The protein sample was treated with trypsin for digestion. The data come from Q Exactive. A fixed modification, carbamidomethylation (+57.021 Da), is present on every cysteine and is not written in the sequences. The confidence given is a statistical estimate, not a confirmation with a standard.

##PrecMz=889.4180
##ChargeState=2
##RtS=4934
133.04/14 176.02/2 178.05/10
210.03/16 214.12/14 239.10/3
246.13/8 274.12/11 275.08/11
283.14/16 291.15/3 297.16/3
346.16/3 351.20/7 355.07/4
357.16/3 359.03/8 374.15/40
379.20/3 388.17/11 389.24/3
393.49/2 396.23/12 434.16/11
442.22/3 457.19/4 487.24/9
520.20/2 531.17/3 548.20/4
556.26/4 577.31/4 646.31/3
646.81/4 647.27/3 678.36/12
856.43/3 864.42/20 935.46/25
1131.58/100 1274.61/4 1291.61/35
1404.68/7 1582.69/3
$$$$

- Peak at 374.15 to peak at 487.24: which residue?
  Difference 113.09, in line with leucine or isoleucine (L/I) (residue mass 113.08).

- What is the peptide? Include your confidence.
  {"VNCLCPVAGETGMLEK": "99%"}

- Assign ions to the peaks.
  133.04 = imm(C(cam)), 214.12 = b2, 246.13 = internal-CL-CO, 274.12 = internal-CL, 275.08 = internal-NC, 346.16 = a3, 357.16 = internal-CPV, 374.15 = b3, 388.17 = internal-NCL, 389.24 = y3, 434.16 = internal-CLC, 487.24 = b4, 548.20 = internal-NCLC, 577.31 = y5, 646.31 = y12²⁺, 646.81 = y12²⁺ iso1, 647.27 = b5, 678.36 = y6, 864.42 = y8, 935.46 = y9, 1131.58 = y11, 1291.61 = y12, 1404.68 = y13

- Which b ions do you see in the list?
  b2, b3, b4 and b5.

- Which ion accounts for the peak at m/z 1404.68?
  The peak at m/z 1404.68 is the ion y13, which here means the last 13 residues (LCPVAGETGMLEK), charge 1+.